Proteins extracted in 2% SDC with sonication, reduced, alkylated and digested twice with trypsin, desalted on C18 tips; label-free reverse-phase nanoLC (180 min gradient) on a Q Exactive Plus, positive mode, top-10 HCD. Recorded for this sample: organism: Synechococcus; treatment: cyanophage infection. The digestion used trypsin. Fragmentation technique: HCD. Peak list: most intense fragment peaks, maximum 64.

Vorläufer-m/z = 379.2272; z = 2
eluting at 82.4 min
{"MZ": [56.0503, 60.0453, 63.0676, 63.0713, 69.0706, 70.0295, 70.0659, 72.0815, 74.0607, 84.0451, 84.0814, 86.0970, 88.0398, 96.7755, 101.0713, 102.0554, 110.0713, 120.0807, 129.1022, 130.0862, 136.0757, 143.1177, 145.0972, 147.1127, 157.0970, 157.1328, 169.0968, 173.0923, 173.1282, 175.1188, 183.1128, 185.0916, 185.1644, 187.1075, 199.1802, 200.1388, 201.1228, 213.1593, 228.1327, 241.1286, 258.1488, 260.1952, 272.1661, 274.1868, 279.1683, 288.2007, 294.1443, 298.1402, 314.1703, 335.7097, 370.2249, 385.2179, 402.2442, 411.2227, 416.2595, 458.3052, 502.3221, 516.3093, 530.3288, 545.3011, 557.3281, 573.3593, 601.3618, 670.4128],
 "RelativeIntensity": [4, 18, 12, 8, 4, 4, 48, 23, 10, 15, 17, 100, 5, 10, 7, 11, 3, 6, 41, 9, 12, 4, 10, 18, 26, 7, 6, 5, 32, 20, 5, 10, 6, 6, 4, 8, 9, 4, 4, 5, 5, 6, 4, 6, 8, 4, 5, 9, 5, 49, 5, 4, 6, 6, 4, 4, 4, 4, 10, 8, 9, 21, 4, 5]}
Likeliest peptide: SPAELLK (very strong)
Modifications: none; Chemical formula: C34H60N8O11; Calculated monoisotopic mass: 756.4382 Da; Mass error: +2.2 ppm; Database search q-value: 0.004; Order not fixed by the main ion series: E4-L5
Matched peaks: y1 = 147.11 | y2 = 260.20 | y4 = 502.32 | y5 = 573.36 | y6 = 670.41 | y6^2 = 335.71 | b2 = 185.09 | y1-H2O = 129.10 | y1-NH3 = 130.09 | a1 = 60.05 | a2 = 157.10 | a3 = 228.13 | int PA = 169.10 | int PAE = 298.14 | int AEL = 314.17 | int PAEL = 411.22 | P immonium = 70.07 | E-H2O immonium = 84.05 | K-NH3 immonium = 84.08 | L/I immonium = 86.10 | E immonium = 102.06